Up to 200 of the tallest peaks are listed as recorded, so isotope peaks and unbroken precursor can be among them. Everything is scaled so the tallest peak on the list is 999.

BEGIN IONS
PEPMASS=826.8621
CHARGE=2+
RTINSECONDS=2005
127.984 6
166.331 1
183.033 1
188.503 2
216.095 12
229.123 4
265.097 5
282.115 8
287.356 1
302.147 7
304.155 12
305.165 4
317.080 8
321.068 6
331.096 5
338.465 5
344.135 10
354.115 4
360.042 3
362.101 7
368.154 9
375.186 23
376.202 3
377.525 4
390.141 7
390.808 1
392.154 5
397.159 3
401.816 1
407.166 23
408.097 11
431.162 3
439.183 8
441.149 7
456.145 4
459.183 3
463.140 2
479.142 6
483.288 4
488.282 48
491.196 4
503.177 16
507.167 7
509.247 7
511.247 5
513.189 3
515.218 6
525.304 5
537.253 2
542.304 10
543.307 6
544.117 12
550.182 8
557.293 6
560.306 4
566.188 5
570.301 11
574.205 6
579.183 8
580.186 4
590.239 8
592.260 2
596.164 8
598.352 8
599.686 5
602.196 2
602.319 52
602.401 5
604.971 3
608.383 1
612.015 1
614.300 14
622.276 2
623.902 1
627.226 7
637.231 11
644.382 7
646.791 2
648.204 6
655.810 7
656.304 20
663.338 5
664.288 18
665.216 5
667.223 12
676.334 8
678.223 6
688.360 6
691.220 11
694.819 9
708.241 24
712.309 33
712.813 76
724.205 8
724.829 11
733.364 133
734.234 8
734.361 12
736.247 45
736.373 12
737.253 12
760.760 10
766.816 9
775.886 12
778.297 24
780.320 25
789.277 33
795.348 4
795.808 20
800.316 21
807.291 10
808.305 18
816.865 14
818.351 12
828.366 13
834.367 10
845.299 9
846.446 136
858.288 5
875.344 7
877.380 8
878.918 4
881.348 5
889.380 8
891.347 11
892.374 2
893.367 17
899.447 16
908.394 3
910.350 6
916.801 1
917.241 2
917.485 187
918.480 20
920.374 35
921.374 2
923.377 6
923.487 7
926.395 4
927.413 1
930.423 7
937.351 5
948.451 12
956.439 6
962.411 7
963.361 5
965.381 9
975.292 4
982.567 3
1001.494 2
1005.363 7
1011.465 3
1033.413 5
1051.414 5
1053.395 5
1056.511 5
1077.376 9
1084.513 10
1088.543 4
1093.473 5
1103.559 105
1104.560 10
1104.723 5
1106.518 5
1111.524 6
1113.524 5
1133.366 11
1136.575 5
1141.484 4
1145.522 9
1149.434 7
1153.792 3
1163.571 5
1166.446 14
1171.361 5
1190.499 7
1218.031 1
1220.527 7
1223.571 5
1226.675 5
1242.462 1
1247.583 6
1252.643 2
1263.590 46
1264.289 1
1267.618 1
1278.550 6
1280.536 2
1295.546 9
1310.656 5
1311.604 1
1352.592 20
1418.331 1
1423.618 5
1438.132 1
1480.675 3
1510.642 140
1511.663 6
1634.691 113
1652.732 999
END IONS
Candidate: AASC[+57.0215]C[+57.0215]WALMNLAER [0.99]
Modified residues: carbamidomethylation on C4 and carbamidomethylation on C5
Chemical formula: C68H109N21O21S3
Calculated monoisotopic mass: 1651.7269 Da
Precursor error: -10.4 ppm
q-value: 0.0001
Measured neutral mass: 1651.710 Da
Identified fragments:
y2+: 304.155
y4+: 488.282
y5+: 602.319
y6+: 733.364
y7+: 846.446
y8+: 917.485
y9+: 1103.559
y10+: 1263.590
y11+: 1423.618
y11++: 712.309
y12+: 1510.642
b4+: 390.141
b5+: 550.182
b6+: 736.247
b7+: 807.291
b8+: 920.374
b9+: 1051.414
b11+: 1278.550
b7-H2O+: 789.277
b9-H2O+: 1033.413
a8+: 892.374
parent-NH3++: 818.351
parent+: 1652.732
int(SC[+57.0215]C[+57.0215]): 408.097
y6+ isotope: 734.361
b6+ isotope: 737.253
b8+ isotope: 921.374
y9+ isotope: 1104.560

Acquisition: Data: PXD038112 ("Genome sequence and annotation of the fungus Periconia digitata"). Sampled organism(s): Periconia digitata. Sample conditions: strain: Y3 (CNCM I-4278); material: mycelium. The proteins underwent trypsin digestion. The instrument was timsTOF Pro.